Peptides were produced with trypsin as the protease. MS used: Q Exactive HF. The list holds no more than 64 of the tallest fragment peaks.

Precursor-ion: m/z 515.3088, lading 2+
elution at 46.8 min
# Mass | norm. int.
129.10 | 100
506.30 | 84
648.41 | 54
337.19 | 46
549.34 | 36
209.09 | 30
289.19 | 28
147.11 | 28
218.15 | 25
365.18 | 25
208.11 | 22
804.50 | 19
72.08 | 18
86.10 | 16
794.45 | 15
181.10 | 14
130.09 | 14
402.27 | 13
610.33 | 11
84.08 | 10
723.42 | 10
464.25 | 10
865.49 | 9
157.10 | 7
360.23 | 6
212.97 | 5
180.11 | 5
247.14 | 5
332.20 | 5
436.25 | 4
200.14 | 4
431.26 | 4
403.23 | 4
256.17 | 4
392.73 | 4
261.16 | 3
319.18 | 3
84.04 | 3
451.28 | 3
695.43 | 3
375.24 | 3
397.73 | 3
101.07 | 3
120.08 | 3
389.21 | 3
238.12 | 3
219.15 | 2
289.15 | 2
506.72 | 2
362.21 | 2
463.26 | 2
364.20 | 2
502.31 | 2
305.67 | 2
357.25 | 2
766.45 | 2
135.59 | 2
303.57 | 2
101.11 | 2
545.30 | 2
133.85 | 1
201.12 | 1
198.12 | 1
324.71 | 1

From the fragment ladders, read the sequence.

Precursor (2+) at m/z 515.3088: neutral mass 1028.603 Da.

With water plus a proton (19.018) as the starting point, the y ladder from the C-terminus reads:
y1 147.11: +128.09 = K
y2 218.15: +71.04 = A
y3 289.19: +71.04 = A
y4 402.27: +113.08 = L/I
y5 549.34: +147.07 = F
y6 648.41: +99.07 = V
y(n) 804.50: +156.09 = possibly R, or G + V
Remainder from the last y ion to MH+: 225.11 = possibly P + Q

Combined: <gap 225.11><gap 156.09>VFLAAK. These steps give only the mass of each gap. Leu and Ile weigh the same, so both are written L.

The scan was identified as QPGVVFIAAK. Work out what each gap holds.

The gap of 225.11 is QP, calculated 225.111.
The gap of 156.09 is GV, calculated 156.090.
The peptide's calculated mass is 1028.602 Da.

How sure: very strong, 99%
Identified fragments:
72.08: Imm-V
84.04: Imm-Q-NH3
84.08: Imm-K-NH3
86.10: Imm-L/I
101.07: a1
101.11: Imm-K
120.08: Imm-F
129.10: y1-H2O
130.09: y1-NH3
147.11: y1
157.10: internal-GV
198.12: a2
200.14: y2-H2O
201.12: y2-NH3
208.11: b2-H2O
209.09: b2-NH3
218.15: y2
219.15: internal-VF-CO
247.14: internal-VF
256.17: internal-GVV
261.16: internal-FI
289.19: y3
324.71: y6++
332.20: internal-FIA
360.23: internal-VFI
364.20: b4-H2O
365.18: b4-NH3
402.27: y4
403.23: internal-GVVF
431.26: internal-VFIA
451.28: y9++
463.26: b5-H2O
464.25: b5-NH3
506.30: precursor-H2O++
549.34: y5
610.33: b6-H2O
648.41: y6
723.42: b7-H2O
794.45: b8-H2O
804.50: y8
865.49: b9-H2O